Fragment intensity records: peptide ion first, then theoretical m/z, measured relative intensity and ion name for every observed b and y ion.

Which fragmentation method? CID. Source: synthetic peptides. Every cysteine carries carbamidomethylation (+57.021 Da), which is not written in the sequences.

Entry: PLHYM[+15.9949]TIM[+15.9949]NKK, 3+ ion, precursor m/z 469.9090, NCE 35
138.108,1 "y2++"
147.113,2 "y1"
174.605,1 "b3++"
195.129,2 "y3++"
211.144,8 "b2"
256.137,1 "b4++"
268.647,1 "y4++"
275.208,2 "y2"
325.189,3 "y5++"
329.655,4 "b5++"
348.203,8 "b3"
375.713,3 "y6++"
380.178,5 "b6++"
389.251,6 "y3"
436.720,14 "b7++"
449.230,100 "y7++"
510.238,4 "b8++"
511.266,3 "b4"
530.762,18 "y8++"
536.286,18 "y4"
567.260,21 "b9++"
599.291,72 "y9++"
631.307,10 "b10++"
649.370,4 "y5"
655.833,16 "y10++"
658.302,2 "b5"
750.418,3 "y6"
759.349,4 "b6"
872.433,1 "b7"
897.453,1 "y7"
1019.469,1 "b8"
1060.517,1 "y8"
1133.512,1 "b9"

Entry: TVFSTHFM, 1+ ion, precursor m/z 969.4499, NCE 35
297.127,1 "y2"
348.192,1 "b3"
434.186,25 "y3"
435.224,1 "b4"
535.233,7 "y4"
536.271,2 "b5"
622.265,11 "y5"
673.330,41 "b6"
769.334,33 "y6"
820.399,100 "b7"
868.402,1 "y7"

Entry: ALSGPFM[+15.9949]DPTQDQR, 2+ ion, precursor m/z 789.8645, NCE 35
272.160,1 "b3"
303.178,14 "y2"
329.182,1 "b4"
418.204,6 "y3"
426.235,1 "b5"
430.199,1 "y7++"
546.263,4 "y4"
573.303,1 "b6"
577.251,1 "y9++"
625.777,30 "y10++"
647.311,2 "y5"
654.288,56 "y11++"
697.804,100 "y12++"
720.339,6 "b7"
744.363,40 "y6"
754.346,5 "y13++"
835.365,17 "b8"
859.390,23 "y7"
932.418,1 "b9"
1006.426,8 "y8"
1033.466,2 "b10"
1153.494,3 "y9"
1161.525,6 "b11"
1250.547,6 "y10"
1276.551,11 "b12"
1307.568,3 "y11"
1394.600,2 "y12"
1404.610,4 "b13"

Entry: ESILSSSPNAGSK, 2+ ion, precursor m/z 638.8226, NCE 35
217.082,3 "b2"
234.145,10 "y2"
287.153,1 "y6++"
291.166,9 "y3"
330.166,13 "b3"
362.203,4 "y4"
374.185,1 "y8++"
443.250,20 "b4"
474.243,8 "y10++"
476.246,4 "y5"
530.282,24 "b5"
573.299,58 "y6"
574.301,39 "y12++"
617.314,13 "b6"
660.331,52 "y7"
704.346,9 "b7"
747.363,71 "y8"
801.399,1 "b8"
834.395,100 "y9"
915.442,2 "b9"
947.479,39 "y10"
986.479,6 "b10"
1043.500,17 "b11"
1060.563,4 "y11"
1130.532,8 "b12"
1147.595,2 "y12"

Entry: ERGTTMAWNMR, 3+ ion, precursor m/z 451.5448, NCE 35
143.579,1 "b2++"
153.583,1 "y2++"
172.090,1 "b3++"
175.119,5 "y1"
210.605,1 "y3++"
222.614,1 "b4++"
273.138,2 "b5++"
286.151,2 "b2"
303.644,39 "y4++"
306.159,15 "y2"
338.658,21 "b6++"
339.163,86 "y5++"
343.172,5 "b3"
374.176,75 "b7++"
420.202,54 "y3"
444.220,3 "b4"
455.207,1 "y7++"
467.216,26 "b8++"
505.731,3 "y8++"
524.237,12 "b9++"
534.242,4 "y9++"
545.268,19 "b5"
589.758,9 "b10++"
606.282,100 "y4"
612.292,10 "y10++"
676.308,41 "b6"
677.319,65 "y5"
747.345,26 "b7"
808.359,2 "y6"
933.425,1 "b8"
1047.468,1 "b9"
1067.476,1 "y9"

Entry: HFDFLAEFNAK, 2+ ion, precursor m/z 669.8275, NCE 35
218.150,2 "y2"
285.135,36 "b2"
330.661,1 "b5++"
332.193,3 "y3"
340.174,1 "y6++"
366.179,1 "b6++"
400.162,11 "b3"
430.701,1 "b7++"
470.250,1 "y8++"
479.261,21 "y4"
504.235,1 "b8++"
527.764,1 "y9++"
547.230,10 "b4"
561.256,1 "b9++"
596.775,9 "b10++"
601.298,2 "y10++"
608.304,12 "y5"
679.341,21 "y6"
731.351,13 "b6"
792.425,16 "y7"
860.394,24 "b7"
939.493,32 "y8"
1007.462,9 "b8"
1054.520,100 "y9"
1121.505,7 "b9"
1192.542,11 "b10"
1201.589,45 "y10"

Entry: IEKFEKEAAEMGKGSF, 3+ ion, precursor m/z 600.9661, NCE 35
186.118,2 "b3++"
219.621,1 "y4++"
243.134,22 "b2"
248.132,1 "y5++"
253.118,3 "y2"
310.140,2 "y3"
313.652,3 "y6++"
324.174,1 "b5++"
371.229,6 "b3"
378.173,2 "y7++"
388.221,4 "b6++"
413.692,2 "y8++"
438.235,7 "y4"
449.210,2 "y9++"
452.742,11 "b7++"
495.256,59 "y5"
513.732,2 "y10++"
518.297,17 "b4"
523.779,17 "b9++"
626.297,66 "y6"
642.300,16 "y12++"
647.340,18 "b5"
653.821,17 "b11++"
682.332,5 "b12++"
715.835,75 "y13++"
746.379,17 "b13++"
755.339,45 "y7"
775.435,25 "b6"
779.882,100 "y14++"
818.406,25 "b15++"
826.376,31 "y8"
844.403,42 "y15++"
897.413,17 "y9"
904.477,5 "b7"
975.515,7 "b8"
1026.456,7 "y10"
1046.552,6 "b9"
1154.551,2 "y11"
1175.594,3 "b10"
1283.594,1 "y12"
1306.635,1 "b11"
1363.656,1 "b12"
1430.662,1 "y13"

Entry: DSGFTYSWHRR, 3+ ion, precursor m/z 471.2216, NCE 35
166.114,1 "y2++"
175.119,12 "y1"
203.066,12 "b2"
260.088,2 "b3"
327.683,1 "y4++"
331.220,1 "y2"
371.199,4 "y5++"
407.156,9 "b4"
452.730,13 "y6++"
468.279,1 "y3"
503.254,47 "y7++"
508.204,2 "b5"
576.789,38 "y8++"
605.299,100 "y9++"
619.273,1 "b10++"
648.815,4 "y10++"
654.358,6 "y4"
671.267,1 "b6"
741.390,1 "y5"
758.299,1 "b7"

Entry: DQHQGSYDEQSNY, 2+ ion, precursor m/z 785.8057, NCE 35
244.093,4 "b2"
296.124,15 "y2"
327.136,2 "b6++"
381.152,6 "b3"
383.156,23 "y3"
466.181,3 "b8++"
509.210,9 "b4"
511.215,18 "y4"
530.702,6 "b9++"
566.232,10 "b5"
594.731,25 "b10++"
638.247,31 "b11++"
640.257,12 "y5"
653.264,16 "b6"
664.263,13 "y11++"
695.269,100 "b12++"
728.292,28 "y12++"
755.284,51 "y6"
816.327,36 "b7"
918.348,11 "y7"
931.354,48 "b8"
1005.380,5 "y8"
1060.397,50 "b9"
1062.401,10 "y9"
1188.455,90 "b10"
1190.460,11 "y10"
1275.487,38 "b11"
1327.519,12 "y11"
1389.530,1 "b12"